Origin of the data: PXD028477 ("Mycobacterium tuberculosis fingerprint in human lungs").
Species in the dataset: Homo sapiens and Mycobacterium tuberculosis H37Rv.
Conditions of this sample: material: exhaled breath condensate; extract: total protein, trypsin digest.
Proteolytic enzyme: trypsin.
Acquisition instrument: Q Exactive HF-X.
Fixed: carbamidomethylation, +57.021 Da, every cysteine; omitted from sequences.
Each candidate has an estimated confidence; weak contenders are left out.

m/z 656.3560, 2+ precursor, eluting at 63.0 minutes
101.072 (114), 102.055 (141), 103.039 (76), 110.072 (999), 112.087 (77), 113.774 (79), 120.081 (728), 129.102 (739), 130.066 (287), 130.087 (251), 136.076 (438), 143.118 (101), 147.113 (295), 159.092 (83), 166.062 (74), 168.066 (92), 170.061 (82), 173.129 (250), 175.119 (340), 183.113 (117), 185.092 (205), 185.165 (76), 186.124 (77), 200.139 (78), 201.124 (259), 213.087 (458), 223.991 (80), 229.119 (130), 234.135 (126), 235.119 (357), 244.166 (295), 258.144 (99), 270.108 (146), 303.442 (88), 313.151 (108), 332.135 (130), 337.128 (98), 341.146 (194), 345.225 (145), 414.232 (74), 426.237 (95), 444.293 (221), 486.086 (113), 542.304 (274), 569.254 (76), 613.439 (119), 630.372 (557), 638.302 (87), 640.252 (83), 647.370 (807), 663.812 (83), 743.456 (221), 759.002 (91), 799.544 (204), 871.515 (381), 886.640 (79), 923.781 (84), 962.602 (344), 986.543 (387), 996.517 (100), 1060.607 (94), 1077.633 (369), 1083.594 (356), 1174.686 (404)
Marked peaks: 175.119 is y1+ +R, 345.225 is y3+ +LG, 444.293 is y4+ +V, 630.372 is y5+ +W, 743.456 is y6+ +I, 871.515 is y8+ +GA, 986.543 is y9+ +D, 1083.594 is y10+ +P, 542.304 is y10++, 229.119 is b2+ +ID, 569.254 is b6+, 201.124 is a2+, 270.108 is internal PDG, 341.146 is internal PDGA, 112.087 is R-NH3 immonium, 159.092 is W immonium
Best hit: IDPDGAIWVLGR
Assignment confidence: secure
Other possibilities: none found
Modifications: none
Formula: C60H94N16O17
Error: -0.6 ppm
Intensity explained: 27%
Bond coverage: 8 of 11
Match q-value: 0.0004
Protein: Acetyl-coenzyme A synthetase (acsA, P9WQD1)
Protein's organism: Mycobacterium tuberculosis